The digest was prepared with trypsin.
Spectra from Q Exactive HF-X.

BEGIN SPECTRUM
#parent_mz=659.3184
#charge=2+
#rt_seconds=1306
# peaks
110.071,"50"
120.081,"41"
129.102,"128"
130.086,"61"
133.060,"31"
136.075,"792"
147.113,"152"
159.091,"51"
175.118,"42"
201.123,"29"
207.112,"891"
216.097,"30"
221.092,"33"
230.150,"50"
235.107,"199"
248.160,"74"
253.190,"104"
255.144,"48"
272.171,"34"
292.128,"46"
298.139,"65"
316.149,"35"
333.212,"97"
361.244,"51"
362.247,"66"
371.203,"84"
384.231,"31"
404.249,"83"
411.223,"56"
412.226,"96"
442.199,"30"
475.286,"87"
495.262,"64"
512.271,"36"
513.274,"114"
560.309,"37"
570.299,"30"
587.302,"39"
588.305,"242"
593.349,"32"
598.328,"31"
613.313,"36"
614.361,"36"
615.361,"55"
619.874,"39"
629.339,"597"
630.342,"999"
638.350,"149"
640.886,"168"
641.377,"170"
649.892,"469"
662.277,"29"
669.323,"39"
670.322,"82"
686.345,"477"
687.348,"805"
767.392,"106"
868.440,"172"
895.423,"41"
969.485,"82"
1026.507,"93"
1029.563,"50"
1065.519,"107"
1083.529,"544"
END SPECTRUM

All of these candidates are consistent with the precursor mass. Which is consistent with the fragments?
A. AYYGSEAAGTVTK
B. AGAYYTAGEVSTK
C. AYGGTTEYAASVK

Choose C, AYGGTTEYAASVK. Series b and y, matched ions: 4 for A, 2 for B and 12 for C.

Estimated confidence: 99%
Fragment matches: 129.10 [y1-H2O], 130.09 [y1-NH3], 136.08 [Y immonium], 147.11 [y1], 207.11 [a2], 216.10 [internal GGT], 235.11 [b2], 292.13 [b3], 333.21 [y3], 404.25 [y4], 475.29 [y5], 638.35 [y6], 662.28 [b7-H2O], 767.39 [y7], 868.44 [y8], 969.49 [y9], 1026.51 [y10], 1065.52 [y11-H2O], 1083.53 [y11]